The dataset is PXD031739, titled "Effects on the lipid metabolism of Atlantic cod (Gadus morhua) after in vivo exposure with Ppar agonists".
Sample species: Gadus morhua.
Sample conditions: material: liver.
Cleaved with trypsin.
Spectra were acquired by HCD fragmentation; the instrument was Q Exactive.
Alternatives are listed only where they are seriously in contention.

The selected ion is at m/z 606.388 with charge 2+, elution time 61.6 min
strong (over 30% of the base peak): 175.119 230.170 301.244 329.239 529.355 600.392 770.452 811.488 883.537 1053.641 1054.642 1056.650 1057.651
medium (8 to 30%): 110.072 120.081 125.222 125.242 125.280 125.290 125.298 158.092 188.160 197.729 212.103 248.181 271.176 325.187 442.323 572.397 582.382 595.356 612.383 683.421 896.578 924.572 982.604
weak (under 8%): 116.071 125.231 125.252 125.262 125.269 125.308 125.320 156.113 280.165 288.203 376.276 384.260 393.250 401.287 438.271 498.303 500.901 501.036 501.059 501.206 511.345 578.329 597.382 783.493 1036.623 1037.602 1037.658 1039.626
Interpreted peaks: y1 = 175.119; y2 = 288.203; y3 = 401.287; y5 = 612.383; y6 = 683.421; y7 = 770.452; y8 = 883.537; b1 = 329.239; b2 = 442.323; b3 = 529.355; b4 = 600.392; b6 = 811.488; b7 = 924.572; b8 = 1037.658; y1-NH3 = 158.092; y2-NH3 = 271.176; y3-NH3 = 384.260; y4-NH3 = 498.303; y5-NH3 = 595.356; b3-H2O = 511.345; b4-H2O = 582.382; a1 = 301.244; a4 = 572.397; a6 = 783.493; a7 = 896.578; p-H2O 2+ = 597.382; internal PN = 212.103; internal PNL = 325.187; internal PNLL = 438.271; tag ion = 230.170
Top hit: (tmt)-VLSAPNLLR (very high)
Formula: C52[13C]4H99N14[15N]O14
Matched intensity: 61%
Bonds covered: 7 of 8
Precursor neutral mass: 1210.761 Da
Order not shown by the fragments: P5-N6